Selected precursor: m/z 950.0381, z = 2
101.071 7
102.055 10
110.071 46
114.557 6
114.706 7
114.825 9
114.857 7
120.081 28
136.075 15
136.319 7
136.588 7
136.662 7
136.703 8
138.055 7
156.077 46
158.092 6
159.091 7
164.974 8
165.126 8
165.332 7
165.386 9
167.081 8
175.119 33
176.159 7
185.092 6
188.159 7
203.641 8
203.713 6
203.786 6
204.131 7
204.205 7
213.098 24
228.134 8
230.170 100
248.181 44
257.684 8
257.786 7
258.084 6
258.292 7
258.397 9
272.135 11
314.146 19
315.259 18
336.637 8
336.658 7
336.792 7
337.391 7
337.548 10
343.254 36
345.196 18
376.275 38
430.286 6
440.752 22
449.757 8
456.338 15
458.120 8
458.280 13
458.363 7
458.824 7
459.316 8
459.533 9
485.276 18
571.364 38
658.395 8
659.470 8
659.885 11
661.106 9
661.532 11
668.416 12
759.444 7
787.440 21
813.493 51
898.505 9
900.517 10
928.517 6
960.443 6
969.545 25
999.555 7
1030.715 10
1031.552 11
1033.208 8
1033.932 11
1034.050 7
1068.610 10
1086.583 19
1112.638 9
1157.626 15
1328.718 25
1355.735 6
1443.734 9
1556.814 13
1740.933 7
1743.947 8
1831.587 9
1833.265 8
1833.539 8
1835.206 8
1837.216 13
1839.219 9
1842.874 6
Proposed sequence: (+229.16)-LLDSELADALGGLLNR (99%)
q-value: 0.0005 | Species: Mus musculus | Precursor neutral mass: 1898.062 Da
Marked peaks:
230.170	cleaved tag
813.493	y8
571.364	b3
343.254	b1
175.119	y1
1328.718	y13
787.440	b5
1086.583	b8
315.259	a1
1157.626	b9
456.338	b2
1556.814	y15
272.135	y2-17
102.055	imm. E
900.517	b6
1112.638	y11
1443.734	y14
228.134	int(LGG)
658.395	b4
999.555	y10
759.444	a5
928.517	y9
158.092	y1-17

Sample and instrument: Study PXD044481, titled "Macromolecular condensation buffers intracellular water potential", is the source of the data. The material is from Mus musculus. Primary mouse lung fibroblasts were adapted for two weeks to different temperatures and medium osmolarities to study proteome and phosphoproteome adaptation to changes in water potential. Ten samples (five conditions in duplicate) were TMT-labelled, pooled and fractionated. Conditions of this sample: material: primary lung fibroblasts; tmt channels: control, hypoosmotic, hyperosmotic, low temperature, high temperature (duplicates) mixed in one run. Peptides were generated by digestion with trypsin. Instrument and fragmentation method: Q Exactive, HCD.